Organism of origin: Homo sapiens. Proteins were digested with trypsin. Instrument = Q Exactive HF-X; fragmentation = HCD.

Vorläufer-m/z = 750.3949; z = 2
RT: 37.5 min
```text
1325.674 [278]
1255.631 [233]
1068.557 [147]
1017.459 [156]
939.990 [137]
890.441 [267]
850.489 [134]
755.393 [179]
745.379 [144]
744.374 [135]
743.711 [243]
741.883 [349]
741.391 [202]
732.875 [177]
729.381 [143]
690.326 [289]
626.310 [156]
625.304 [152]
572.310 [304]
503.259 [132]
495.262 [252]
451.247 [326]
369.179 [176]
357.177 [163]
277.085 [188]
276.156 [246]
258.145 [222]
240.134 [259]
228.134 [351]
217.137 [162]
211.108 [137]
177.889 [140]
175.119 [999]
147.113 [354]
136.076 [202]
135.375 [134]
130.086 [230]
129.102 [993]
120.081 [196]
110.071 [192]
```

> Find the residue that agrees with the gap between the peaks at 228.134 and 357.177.
The difference is 129.043, which corresponds to glutamate (E), residue mass 129.043.

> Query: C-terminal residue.
Arginine (R).

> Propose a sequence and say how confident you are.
{"VQELERELAQER": "99%"}

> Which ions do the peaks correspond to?
y1+ 175.119; y4+ 503.259; y6+ 745.379; y7++ 451.247; y9++ 572.310; b2+ 228.134; b3+ 357.177; b6+ 755.393; b9+ 1068.557; b11+ 1325.674; y10-NH3+ 1255.631; b2-NH3+ 211.108; p-H2O++ 741.391; p-NH3++ 741.883